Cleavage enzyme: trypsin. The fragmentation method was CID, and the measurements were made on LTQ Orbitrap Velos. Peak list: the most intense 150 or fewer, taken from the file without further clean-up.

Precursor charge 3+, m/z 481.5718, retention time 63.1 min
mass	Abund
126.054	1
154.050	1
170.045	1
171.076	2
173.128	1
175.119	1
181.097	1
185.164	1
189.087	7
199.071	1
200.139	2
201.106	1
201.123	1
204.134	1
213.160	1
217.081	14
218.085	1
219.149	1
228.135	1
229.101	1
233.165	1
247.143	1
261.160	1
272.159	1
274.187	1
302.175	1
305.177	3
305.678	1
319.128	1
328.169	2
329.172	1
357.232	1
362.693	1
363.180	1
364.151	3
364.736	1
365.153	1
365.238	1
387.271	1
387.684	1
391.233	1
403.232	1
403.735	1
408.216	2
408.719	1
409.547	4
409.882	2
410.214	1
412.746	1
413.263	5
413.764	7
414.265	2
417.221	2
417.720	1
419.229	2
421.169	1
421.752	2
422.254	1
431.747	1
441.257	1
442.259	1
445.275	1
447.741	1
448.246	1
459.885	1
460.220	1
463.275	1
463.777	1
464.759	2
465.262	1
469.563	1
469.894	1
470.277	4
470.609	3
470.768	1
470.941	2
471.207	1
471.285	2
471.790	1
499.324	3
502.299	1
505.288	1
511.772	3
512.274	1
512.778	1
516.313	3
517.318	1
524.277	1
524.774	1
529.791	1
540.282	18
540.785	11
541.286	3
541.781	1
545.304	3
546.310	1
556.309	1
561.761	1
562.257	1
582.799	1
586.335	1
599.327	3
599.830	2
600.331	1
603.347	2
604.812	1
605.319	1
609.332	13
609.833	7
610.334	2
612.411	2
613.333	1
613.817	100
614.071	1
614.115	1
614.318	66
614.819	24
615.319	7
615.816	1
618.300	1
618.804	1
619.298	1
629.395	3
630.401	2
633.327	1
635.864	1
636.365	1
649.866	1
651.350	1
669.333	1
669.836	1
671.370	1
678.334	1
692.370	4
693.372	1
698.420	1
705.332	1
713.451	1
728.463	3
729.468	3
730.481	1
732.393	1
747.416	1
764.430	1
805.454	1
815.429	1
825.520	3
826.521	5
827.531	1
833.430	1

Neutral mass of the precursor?
1441.694 Da = 3 × (m/z − 1.00728).

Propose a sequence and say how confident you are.
SEFGGAGLDPLSHR 0.99

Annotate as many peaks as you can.
173.13 [internal LS-CO] | 175.12 [y1] | 189.09 [a2] | 199.07 [b2-H2O] | 201.12 [internal LS] | 217.08 [b2] | 218.09 [b2 13C] | 305.18 [y5(2+)] | 305.68 [y5(2+) 13C] | 362.69 [y6(2+)] | 364.15 [b3] | 365.15 [b3 13C] | 409.55 [y12(3+)] | 409.88 [y12(3+) 13C] | 410.21 [y12(3+) 13C2] | 419.23 [y7(2+)] | 421.17 [b4] | 447.74 [y8(2+)] | 448.25 [y8(2+) 13C] | 511.77 [y10(2+)] | 512.27 [y10(2+) 13C] | 512.78 [y10(2+) 13C2] | 540.28 [y11(2+)] | 540.79 [y11(2+) 13C] | 541.29 [y11(2+) 13C2] | 604.81 [y12-H2O(2+)] | 605.32 [y12-H2O(2+) 13C] | 613.82 [y12(2+)] | 614.32 [y12(2+) 13C] | 614.82 [y12(2+) 13C2] | 615.32 [y12(2+) 13C3] | 669.33 [y13-H2O(2+)] | 669.84 [y13-H2O(2+) 13C] | 678.33 [y13(2+)]